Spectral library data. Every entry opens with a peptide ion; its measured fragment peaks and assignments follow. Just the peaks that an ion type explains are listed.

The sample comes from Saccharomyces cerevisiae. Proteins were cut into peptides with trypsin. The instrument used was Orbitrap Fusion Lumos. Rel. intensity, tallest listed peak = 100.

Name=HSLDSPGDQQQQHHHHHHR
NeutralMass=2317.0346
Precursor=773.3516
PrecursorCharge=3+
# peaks
(110.071,100) <imm H>
(175.119,72) <y1>
(197.103,18) <a2>
(225.098,86) <b2>
(275.124,18) <internal HH>
(312.178,56) <y2>
(430.709,13) <y6++>
(449.236,57) <y3>
(453.208,20) <b4>
(540.241,21) <b5>
(586.296,74) <y4>
(723.359,51) <y5>
(746.848,18) <y11-NH3++>
(747.344,21) <y11-NH3++ M+1>
(755.354,45) <y11++>
(767.350,100) <parent-H2O+++>
(841.378,16) <y13++>
(860.412,63) <y6>
(889.905,53) <y14++>
(924.917,21) <y15-NH3++>
(933.424,72) <y15++>
(990.934,29) <y16++>
(991.437,45) <y16++ M+1>
(997.468,18) <y7>
(1038.972,19) <y17-NH3++>
(1047.478,83) <y17++>
(1081.987,14) <y18-H2O++>
(1082.487,22) <y18-NH3++>
(1090.994,83) <y18++>
$$$$
ID confidence: high

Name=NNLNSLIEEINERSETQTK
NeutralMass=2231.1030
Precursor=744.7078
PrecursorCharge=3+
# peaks
(130.086,5) <y1-NH3>
(147.113,7) <y1>
(200.139,7) <internal NL-CO>
(201.098,6) <a2>
(212.066,20) <b2-NH3>
(228.134,6) <internal NL>
(229.093,64) <b2>
(243.134,5) <internal IE>
(248.160,14) <y2>
(297.155,9) <internal LNS-H2O>
(315.166,13) <internal LNS>
(325.150,15) <b3-NH3>
(342.177,27) <b3>
(443.250,44) <internal SLIE>
(477.266,11) <y4>
(526.225,6) <b5-NH3>
(603.310,7) <y10++>
(667.831,14) <y11++>
(723.345,10) <y12-H2O++>
(732.352,50) <y12++>
(739.037,7) <parent-NH3+++>
(788.894,68) <y13++>
(845.436,35) <y14++>
(849.440,6) <y7>
(888.952,63) <y15++>
(936.971,9) <y16-H2O++>
(937.460,28) <y16-NH3++>
(945.973,100) <y16++>
(994.003,12) <y17-NH3++>
(1002.516,48) <y17++>
(1092.526,16) <y9>
(1205.617,9) <y10>
(1334.654,10) <y11>
(1463.695,15) <y12>
(1576.778,6) <y13>
$$$$
ID confidence: high